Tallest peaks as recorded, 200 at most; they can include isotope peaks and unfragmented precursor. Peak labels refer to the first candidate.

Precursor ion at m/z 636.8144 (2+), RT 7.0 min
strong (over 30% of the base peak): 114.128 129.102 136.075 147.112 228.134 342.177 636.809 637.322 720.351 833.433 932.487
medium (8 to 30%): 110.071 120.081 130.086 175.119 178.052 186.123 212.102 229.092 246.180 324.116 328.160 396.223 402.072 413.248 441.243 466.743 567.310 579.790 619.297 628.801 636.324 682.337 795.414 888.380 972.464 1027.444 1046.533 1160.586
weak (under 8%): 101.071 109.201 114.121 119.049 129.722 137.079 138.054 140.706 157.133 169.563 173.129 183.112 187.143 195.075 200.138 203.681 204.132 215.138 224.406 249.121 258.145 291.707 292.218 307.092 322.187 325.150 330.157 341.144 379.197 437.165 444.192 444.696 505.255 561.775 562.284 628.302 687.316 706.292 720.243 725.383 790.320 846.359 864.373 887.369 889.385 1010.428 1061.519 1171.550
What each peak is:
110.07 Imm-H
129.10 y1-H2O
130.09 y1-NH3
136.08 Imm-Y
137.08 Imm-Y isotope
147.11 y1
195.08 b2-NH3
212.10 b2
246.18 y2
324.12 b3-NH3
341.14 b3
437.17 internal DSAY
466.74 y8++
567.31 y5
579.79 y10++
628.30 precursor-NH3++
628.80 precursor-NH3++ isotope
636.81 precursor++
682.34 y6
795.41 y7
846.36 b8-H2O
864.37 b8
932.49 y8
1010.43 b9-NH3
1027.44 b9
1061.52 y9
Sequence: NPEHLDSAYVK (confidence 99%)
Mods: none; Error: -0.3 ppm; Backbone bonds with an ion: 9 of 10; Source protein: Actin-binding protein F (abpF, Q54ET6); Protein's organism: Dictyostelium discoideum; Measured neutral mass: 1271.614 Da; Order not shown by the fragments: S7-A8

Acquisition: Species in the dataset: Dictyostelium discoideum and Salmonella enterica subsp. enterica serovar Typhimurium str. 14028S. The proteins had been digested by trypsin. The fragmentation method was HCD, and the measurements were made on Q Exactive.